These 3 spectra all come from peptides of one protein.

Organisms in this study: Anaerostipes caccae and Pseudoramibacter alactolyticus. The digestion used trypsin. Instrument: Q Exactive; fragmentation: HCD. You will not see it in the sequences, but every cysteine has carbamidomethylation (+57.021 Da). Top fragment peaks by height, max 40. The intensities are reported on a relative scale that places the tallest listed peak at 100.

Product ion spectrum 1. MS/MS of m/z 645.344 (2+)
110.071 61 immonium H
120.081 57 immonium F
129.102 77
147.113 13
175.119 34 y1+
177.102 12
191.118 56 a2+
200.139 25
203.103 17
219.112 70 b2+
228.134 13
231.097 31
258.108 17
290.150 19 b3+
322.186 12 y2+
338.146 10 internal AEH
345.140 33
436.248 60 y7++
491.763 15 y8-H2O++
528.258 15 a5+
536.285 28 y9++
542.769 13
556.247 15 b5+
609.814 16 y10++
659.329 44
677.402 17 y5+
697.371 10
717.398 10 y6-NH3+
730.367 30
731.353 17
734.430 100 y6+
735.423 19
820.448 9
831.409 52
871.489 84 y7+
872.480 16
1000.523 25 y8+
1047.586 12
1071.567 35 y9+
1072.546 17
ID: AFAEHGNKLFR
Chance of being right: 99%

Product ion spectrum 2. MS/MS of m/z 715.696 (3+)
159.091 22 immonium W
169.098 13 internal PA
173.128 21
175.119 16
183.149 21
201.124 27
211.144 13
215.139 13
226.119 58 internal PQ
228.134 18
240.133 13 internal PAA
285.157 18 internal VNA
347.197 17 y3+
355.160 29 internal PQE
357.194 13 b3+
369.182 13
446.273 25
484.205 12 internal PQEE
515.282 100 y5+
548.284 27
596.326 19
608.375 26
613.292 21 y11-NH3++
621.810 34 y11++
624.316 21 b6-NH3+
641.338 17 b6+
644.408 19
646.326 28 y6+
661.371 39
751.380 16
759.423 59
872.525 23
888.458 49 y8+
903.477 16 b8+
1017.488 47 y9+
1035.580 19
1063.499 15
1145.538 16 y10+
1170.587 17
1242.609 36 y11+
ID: WGLVNAVYPQEELMPAAEK
Chance of being right: 99%

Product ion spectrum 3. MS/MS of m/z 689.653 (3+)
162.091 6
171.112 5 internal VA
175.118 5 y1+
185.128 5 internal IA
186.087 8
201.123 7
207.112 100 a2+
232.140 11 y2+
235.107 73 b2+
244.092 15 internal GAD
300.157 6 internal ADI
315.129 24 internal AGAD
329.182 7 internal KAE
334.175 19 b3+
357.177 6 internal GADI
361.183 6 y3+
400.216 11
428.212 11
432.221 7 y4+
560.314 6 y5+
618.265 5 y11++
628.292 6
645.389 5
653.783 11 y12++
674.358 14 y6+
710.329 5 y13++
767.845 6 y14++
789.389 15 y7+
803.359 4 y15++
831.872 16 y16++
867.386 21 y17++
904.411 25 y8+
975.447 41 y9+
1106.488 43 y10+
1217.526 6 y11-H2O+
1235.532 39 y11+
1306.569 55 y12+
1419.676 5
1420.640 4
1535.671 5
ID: SFVAGADIAEMADDNKAEGR
Chance of being right: 99%

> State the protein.
short-chain-enoyl-CoA hydratase (crt, E6MHW1, Pseudoramibacter alactolyticus).

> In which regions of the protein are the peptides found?
SFVAGADIAEMADDNKAEGR (58-77), AFAEHGNKLFR (78-88), WGLVNAVYPQEELMPAAEK (173-191).

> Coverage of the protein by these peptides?
The protein has 258 residues and they cover 50 of them (19%).